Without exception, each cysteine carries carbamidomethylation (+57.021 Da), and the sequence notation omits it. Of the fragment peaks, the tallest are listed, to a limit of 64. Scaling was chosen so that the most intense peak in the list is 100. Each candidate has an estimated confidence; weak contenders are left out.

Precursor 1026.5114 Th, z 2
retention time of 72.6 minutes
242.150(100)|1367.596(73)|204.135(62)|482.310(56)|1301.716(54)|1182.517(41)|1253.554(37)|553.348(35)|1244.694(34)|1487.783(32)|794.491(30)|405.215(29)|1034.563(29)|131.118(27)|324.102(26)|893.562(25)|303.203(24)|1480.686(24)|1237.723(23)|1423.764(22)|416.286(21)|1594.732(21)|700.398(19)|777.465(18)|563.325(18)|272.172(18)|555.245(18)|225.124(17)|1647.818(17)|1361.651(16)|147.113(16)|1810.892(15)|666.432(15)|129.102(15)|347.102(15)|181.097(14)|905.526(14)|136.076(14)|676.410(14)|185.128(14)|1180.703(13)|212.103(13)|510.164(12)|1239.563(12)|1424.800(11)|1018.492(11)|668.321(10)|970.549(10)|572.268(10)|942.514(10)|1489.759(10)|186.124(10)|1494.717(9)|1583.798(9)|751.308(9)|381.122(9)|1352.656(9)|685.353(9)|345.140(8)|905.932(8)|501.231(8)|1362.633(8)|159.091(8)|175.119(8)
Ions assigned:
y1	147.113
y2	204.135
y3	303.203
y4	416.286
y5	563.325
y6	676.410
y7	777.465
y8	905.526
y9	1034.563
y11	1244.694
y12	1301.716
y14	1487.783
y15	1647.818
y16	1810.892
y16++	905.932
b2	242.150
b3	405.215
b6	751.308
y1-H2O	129.102
y2-H2O	186.124
y11-CH4SO	1180.703
y12-CH4SO	1237.723
b2-NH3	225.124
internal YC	324.102
internal CGE	347.102
internal YCG	381.122
internal YCGE	510.164
immonium Y	136.076
Match: LQYCGEGPIEQTLM[Oxidation]LVGK, firm
PTMs: oxidation on M14
Elemental formula: C89H146N22O29S2
Theoretical neutral mass: 2051.0067 Da
Error: +0.7 ppm
Matched intensity: 50%
Cleavages seen: 14 of 17
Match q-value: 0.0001
Source protein: Uncharacterized protein LOC767682 (sb:cb283, Q08CQ0)
Protein positions: 245-262
Stretches of unproven order: L1-Q2, G5-E6, P8-I9

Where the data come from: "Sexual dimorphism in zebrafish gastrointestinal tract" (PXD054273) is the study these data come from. Organism(s): Danio rerio. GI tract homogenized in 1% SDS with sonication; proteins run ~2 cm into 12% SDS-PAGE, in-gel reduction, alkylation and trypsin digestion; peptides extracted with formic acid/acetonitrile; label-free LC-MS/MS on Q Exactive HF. Sample details: material: gastrointestinal tract. Digestion enzyme: trypsin. Instrument: Q Exactive HF, HCD.